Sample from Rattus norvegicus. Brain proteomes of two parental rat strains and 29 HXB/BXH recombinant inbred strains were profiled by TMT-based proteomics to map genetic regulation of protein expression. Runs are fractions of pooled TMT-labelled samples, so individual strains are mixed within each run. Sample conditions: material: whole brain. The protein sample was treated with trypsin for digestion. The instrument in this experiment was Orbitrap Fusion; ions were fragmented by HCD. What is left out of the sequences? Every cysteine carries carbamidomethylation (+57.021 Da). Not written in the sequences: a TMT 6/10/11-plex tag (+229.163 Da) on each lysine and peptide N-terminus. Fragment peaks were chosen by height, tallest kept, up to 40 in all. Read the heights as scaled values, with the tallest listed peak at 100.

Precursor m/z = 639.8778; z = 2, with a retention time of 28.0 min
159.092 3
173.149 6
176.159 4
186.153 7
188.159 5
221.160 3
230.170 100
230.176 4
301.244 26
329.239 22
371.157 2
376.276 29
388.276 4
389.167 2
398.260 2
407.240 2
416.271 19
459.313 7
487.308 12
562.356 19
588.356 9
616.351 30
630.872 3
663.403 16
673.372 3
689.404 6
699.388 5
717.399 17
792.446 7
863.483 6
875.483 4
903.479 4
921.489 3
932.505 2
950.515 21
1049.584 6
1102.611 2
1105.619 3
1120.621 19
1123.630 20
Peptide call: VSAETWK [very high, 99%]
Mods: only the fixed ones
Monoisotopic mass: 1277.7385 Da
Error: +2.0 ppm
Matched intensity: 81%
Cleavages seen: 6 of 6
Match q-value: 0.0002
Order not shown by the fragments: none
Annotated peaks:
159.09  imm W
230.17  cleaved tag
301.24  a1
329.24  b1
376.28  y1
388.28  a2
389.17  internal SAET
398.26  b2-H2O
416.27  b2
459.31  a3
487.31  b3
562.36  y2
588.36  a4
616.35  b4
630.87  p-H2O²⁺
663.40  y3
689.40  a5
699.39  b5-H2O
717.40  b5
792.45  y4
863.48  y5
875.48  a6
903.48  b6
932.51  y6-H2O
950.52  y6